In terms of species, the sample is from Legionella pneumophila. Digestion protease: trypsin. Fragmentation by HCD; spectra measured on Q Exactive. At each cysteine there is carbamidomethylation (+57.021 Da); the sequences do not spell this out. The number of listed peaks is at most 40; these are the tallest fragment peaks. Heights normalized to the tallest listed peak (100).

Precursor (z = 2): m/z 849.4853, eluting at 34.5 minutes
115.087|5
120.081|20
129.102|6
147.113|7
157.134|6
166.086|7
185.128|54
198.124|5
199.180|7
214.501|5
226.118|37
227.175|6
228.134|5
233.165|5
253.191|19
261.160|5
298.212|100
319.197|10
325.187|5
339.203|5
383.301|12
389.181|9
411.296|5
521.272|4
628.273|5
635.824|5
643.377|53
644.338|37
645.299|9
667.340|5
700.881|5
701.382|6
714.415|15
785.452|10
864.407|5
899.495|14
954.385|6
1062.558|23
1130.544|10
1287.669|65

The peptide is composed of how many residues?
16 amino acid residues.

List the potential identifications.
LALLPQYNAAPQVTAK
Assignment confidence: confident

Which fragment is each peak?
m/z 129.102: y1-18
m/z 147.113: y1
m/z 157.134: a2
m/z 185.128: b2
m/z 198.124: int(PQ-28)
m/z 199.180: int(LL-28)
m/z 226.118: int(PQ)
m/z 227.175: int(LL)
m/z 228.134: int(QV)
m/z 298.212: b3
m/z 319.197: y3
m/z 325.187: int(PQV)
m/z 339.203: int(LPQ)
m/z 383.301: a4
m/z 389.181: int(PQY)
m/z 411.296: b4
m/z 635.824: y12-17(2+)
m/z 643.377: y6
m/z 644.338: y12(2+)
m/z 645.299: int(PQYNAA)
m/z 700.881: y13(2+)
m/z 701.382: y13(2+) iso1
m/z 714.415: y7
m/z 785.452: y8
m/z 899.495: y9
m/z 1062.558: y10
m/z 1287.669: y12